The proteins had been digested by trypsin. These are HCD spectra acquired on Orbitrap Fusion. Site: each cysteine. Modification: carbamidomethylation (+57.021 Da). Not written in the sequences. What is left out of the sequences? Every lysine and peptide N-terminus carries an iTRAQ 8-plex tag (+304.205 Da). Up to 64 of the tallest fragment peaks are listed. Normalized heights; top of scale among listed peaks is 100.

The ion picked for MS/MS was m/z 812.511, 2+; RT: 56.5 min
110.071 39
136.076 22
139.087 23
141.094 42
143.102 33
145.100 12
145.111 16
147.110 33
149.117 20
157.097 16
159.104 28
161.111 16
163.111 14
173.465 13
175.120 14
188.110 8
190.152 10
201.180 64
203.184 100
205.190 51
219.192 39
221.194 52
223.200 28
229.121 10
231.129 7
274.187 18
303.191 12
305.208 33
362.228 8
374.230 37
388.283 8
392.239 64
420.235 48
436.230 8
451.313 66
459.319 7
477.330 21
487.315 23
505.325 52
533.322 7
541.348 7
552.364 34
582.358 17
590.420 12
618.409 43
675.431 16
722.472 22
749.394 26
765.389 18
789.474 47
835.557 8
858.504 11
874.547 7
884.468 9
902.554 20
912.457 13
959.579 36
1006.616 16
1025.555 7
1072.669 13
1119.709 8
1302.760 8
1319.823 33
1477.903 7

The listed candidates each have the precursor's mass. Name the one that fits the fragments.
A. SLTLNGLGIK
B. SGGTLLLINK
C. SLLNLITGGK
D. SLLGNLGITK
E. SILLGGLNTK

Selected: D, SLLGNLGITK.

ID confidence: very strong
Peaks accounted for:
  392.239 b1
  451.313 y1
  477.330 a2
  487.315 b2-H2O
  505.325 b2
  552.364 y2
  590.420 a3
  618.409 b3
  675.431 b4
  722.472 y4
  789.474 b5
  835.557 y5
  902.554 b6
  959.579 b7
  1006.616 y7
  1072.669 b8
  1119.709 y8